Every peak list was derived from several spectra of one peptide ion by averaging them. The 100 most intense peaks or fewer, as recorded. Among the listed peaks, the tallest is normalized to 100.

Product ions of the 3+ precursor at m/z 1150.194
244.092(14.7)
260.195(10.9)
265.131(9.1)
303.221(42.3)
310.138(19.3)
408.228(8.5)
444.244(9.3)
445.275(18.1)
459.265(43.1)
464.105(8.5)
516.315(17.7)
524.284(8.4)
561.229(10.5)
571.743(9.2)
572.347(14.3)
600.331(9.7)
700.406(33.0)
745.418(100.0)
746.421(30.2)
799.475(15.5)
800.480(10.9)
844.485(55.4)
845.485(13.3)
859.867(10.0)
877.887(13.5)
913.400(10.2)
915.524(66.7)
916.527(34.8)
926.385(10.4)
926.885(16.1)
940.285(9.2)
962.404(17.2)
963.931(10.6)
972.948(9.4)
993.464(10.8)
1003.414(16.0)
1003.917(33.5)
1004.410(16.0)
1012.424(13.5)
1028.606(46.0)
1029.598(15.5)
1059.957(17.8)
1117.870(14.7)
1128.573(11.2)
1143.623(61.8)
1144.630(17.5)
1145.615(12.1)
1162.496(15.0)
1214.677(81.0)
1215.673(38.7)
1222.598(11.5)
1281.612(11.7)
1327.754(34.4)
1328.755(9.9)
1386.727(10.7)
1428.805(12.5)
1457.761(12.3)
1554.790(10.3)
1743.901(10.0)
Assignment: DAGYT[Phospho]AVISHRS[Phospho]GETEDATIADLAVGTAAGQIK
Certainty: long shot, 20%
Not ruled out: DAGYT[Phospho]AVIS[Phospho]HRSGETEDATIADLAVGTAAGQIK (long shot, 15%); DAGYTAVIS[Phospho]HRS[Phospho]GETEDATIADLAVGTAAGQIK (long shot, 15%); DAGYT[Phospho]AVISHRSGET[Phospho]EDATIADLAVGTAAGQIK (long shot, 15%)
These differ only in where the modification sits.
Marked peaks (best match): 260.20: y2, 445.28: y4, 516.32: y5, 745.42: y8, 844.49: y9, 915.52: y10, 1028.61: y11, 1143.62: y12, 1214.68: y13, 1327.75: y14, 1428.81: y15, 1743.90: y18, 244.09: b3, 1128.57: y23-H3PO4++, 561.23: b6-H3PO4, 926.39: b17-H3PO4++, 1012.42: b19-H3PO4++, 746.42: y8 isotope, 845.49: y9 isotope, 916.53: y10 isotope, 926.89: b17-H3PO4++ isotope, 1029.60: y11 isotope, 1144.63: y12 isotope, 1145.62: y12 2nd isotope, 1215.67: y13 isotope, 1328.76: y14 isotope

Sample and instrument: Species of origin: Escherichia coli. Ion dissociation was performed by HCD.